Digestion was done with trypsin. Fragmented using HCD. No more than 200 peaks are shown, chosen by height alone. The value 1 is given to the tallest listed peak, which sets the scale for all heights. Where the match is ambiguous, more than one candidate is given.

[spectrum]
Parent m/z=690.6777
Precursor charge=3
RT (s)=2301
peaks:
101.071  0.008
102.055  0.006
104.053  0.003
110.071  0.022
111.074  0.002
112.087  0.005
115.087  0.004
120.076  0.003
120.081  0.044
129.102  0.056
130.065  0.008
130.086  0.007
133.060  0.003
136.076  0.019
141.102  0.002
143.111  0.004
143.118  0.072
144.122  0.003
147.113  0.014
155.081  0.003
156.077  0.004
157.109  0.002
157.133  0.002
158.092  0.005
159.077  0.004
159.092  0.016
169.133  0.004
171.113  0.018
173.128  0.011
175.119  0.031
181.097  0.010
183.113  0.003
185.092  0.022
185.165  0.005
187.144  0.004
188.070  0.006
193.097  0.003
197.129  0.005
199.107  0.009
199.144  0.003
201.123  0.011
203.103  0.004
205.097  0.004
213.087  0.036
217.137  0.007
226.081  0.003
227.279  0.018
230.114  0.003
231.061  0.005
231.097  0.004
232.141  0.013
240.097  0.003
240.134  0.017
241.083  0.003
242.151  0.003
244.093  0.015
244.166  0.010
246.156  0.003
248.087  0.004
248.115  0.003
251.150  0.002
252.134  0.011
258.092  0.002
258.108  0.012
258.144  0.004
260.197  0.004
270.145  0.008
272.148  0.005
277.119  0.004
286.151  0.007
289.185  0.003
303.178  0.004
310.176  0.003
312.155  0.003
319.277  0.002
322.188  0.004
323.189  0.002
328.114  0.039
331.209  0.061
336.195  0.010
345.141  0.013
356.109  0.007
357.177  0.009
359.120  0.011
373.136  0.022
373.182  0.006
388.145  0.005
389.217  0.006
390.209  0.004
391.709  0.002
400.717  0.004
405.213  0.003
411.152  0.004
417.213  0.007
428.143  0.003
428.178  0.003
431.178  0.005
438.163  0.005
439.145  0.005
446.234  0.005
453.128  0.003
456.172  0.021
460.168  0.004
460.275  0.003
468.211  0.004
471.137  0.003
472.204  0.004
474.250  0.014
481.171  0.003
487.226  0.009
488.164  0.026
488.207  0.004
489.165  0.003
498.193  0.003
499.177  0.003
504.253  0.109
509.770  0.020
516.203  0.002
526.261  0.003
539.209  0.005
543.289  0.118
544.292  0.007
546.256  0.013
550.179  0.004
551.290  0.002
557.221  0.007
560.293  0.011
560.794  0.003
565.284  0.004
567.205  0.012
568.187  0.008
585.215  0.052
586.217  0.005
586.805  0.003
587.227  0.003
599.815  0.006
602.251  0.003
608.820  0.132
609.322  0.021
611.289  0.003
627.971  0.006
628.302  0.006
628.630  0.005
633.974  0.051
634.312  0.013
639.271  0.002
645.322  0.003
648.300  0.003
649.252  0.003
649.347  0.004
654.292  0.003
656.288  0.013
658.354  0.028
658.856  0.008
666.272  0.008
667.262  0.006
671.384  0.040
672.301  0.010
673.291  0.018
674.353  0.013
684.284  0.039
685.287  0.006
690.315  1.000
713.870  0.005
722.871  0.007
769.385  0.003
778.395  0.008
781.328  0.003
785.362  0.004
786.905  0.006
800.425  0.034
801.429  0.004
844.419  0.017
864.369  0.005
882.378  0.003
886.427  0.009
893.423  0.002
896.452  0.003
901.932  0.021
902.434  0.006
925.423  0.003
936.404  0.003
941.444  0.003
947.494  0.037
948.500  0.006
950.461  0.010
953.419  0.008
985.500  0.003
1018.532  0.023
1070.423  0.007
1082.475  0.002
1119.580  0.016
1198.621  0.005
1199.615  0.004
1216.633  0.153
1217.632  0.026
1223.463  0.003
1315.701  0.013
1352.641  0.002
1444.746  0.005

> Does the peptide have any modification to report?
No.

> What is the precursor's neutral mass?
From (m/z − 1.00728) × 3 we get 2069.011 Da.

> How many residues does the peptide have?
It has 19 residues.

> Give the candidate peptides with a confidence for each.
GIPDDQEVPTAFEKPDVGR
P(correct): 0.99
Alternative assignments: none found

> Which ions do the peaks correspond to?
ion	m/z
y_1	175.119
y_2	232.141
y_3	331.209
y_4	446.234
y_5	543.289
y_5^2+	272.148
y_6	671.384
y_6^2+	336.195
y_7	800.425
y_7^2+	400.717
y_8	947.494
y_8^2+	474.250
y_9	1018.532
y_9^2+	509.770
y_10	1119.580
y_10^2+	560.293
y_11	1216.633
y_11^2+	608.820
y_12	1315.701
y_12^2+	658.354
y_13	1444.746
y_13^2+	722.871
y_14^2+	786.905
y_15^2+	844.419
y_16^2+	901.932
y_17^2+	950.461
y_17^3+	633.974
b_2	171.113
y_1-H2O	157.109
y_1-NH3	158.092
y_5-NH3	526.261
y_7-H2O^2+	391.709
y_10-H2O^2+	551.290
y_11-H2O	1198.621
y_11-H2O^2+	599.815
y_12-H2O^2+	649.347
y_13-H2O^2+	713.870
y_14-NH3^2+	778.395
y_16-NH3^2+	893.423
y_17-H2O^2+	941.444
a_2	143.118
internal-VP-CO	169.133
internal-PT-H2O	181.097
internal-PD-CO	185.092
internal-VP	197.129
internal-PT	199.107
internal-PD	213.087
internal-QE-CO	230.114
internal-DD	231.061
internal-QE-H2O	240.097
internal-EK-H2O	240.134
internal-DQ	244.093
internal-PTA-H2O	252.134
internal-QE	258.108
internal-EK	258.144
internal-PTA	270.145
internal-FE	277.119
internal-PDV	312.155
internal-PDD	328.114
internal-QEV	357.177
internal-DDQ	359.120
internal-DQE	373.136
internal-FEK	405.213
internal-PTAF	417.213
internal-PDDQ	456.172
internal-DQEV	472.204
internal-DDQE	488.164
internal-PTAFE	546.256
internal-PDDQE	585.215
internal-PTAFEK	674.353
internal-PDDQEV	684.284
Imm-Q	101.071
Imm-E	102.055
Imm-R-NH3	112.087
Imm-F	120.081
a_2 M+1	144.122
internal-DDQE M+1	489.165
y_5 M+1	544.292
y_10^2+ M+1	560.794
internal-PDDQE M+1	586.217
y_11^2+ M+1	609.322
y_17^3+ M+1	634.312
y_12^2+ M+1	658.856
internal-PDDQEV M+1	685.287
y_7 M+1	801.429
y_16^2+ M+1	902.434
y_8 M+1	948.500
y_11-H2O M+1	1199.615
y_11 M+1	1217.632